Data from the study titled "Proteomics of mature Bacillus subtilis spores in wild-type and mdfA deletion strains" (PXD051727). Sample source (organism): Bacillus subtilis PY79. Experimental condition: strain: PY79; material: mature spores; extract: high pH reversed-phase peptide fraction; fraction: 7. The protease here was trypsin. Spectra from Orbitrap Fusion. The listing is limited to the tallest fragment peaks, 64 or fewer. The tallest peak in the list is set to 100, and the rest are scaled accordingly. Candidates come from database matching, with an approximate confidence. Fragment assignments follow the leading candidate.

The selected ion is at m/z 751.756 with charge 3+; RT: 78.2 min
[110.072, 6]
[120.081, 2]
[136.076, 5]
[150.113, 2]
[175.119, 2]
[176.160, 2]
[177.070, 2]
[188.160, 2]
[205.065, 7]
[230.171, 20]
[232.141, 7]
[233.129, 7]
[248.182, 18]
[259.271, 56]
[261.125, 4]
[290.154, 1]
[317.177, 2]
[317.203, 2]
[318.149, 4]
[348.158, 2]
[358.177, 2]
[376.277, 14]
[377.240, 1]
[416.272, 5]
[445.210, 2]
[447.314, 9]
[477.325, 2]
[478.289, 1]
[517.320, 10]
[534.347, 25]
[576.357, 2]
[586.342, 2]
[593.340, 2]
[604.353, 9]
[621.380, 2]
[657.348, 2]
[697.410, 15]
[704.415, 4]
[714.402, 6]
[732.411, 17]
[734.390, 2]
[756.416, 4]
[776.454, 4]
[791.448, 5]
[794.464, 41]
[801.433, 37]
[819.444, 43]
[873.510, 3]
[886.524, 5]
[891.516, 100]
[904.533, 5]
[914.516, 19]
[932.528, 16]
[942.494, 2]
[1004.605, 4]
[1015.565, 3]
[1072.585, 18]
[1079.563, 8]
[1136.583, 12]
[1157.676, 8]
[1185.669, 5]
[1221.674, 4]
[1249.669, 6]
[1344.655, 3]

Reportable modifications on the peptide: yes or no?
Yes, a TMT 6/10/11-plex tag on the N-terminus, oxidation on M8 and a TMT 6/10/11-plex tag on K17.

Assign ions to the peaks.
376.28: y1 +K[TMT6plex] | 447.31: y2 +A | 534.35: y3 +S | 697.41: y4 +Y | 794.46: y5 +P | 891.52: y6 +P | 1004.61: y7 +L | 317.20: b1 +[TMT6plex]-S | 416.27: b2 +V | 517.32: b3 +T | 604.35: b4 +S | 732.41: b5 +Q | 819.44: b6 +S | 932.53: b7 +I | 1079.56: b8 +M[Oxidation] | 1136.58: b9 +G | 1249.67: b10 +L | 776.45: y5-18 | 873.51: y6-18 | 1157.68: y9-17 | 586.34: b4-18 | 714.40: b5-18 | 801.43: b6-18 | 914.52: b7-18 | 1015.57: b8-64 | 1072.59: b9-64 | 1185.67: b10-64 | 576.36: a4 | 704.42: a5 | 791.45: a6 | 904.53: a7 | 1221.67: a10 | 177.07: int. M[Oxidation]G-28 | 205.07: int. M[Oxidation]G | 233.13: int. PY-28 | 261.13: int. PY | 318.15: int. IM[Oxidation]G | 348.16: int. SIM[Oxidation] | 358.18: int. PPY | 445.21: int. PPYS | 136.08: Y immonium | 230.17: intact tag

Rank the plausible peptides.
[TMT6plex]-SVTSQSIM[Oxidation]GLLPPYSAK[TMT6plex] 99%

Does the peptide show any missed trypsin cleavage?
There are none.

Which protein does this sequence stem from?
Dipeptide transport ATP-binding protein DppD (dppD, P26905), residues 48 to 64.

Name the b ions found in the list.
b1, b2, b3, b4, b5, b6, b7, b8, b9 and b10.

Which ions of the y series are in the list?
y1, y2, y3, y4, y5, y6 and y7.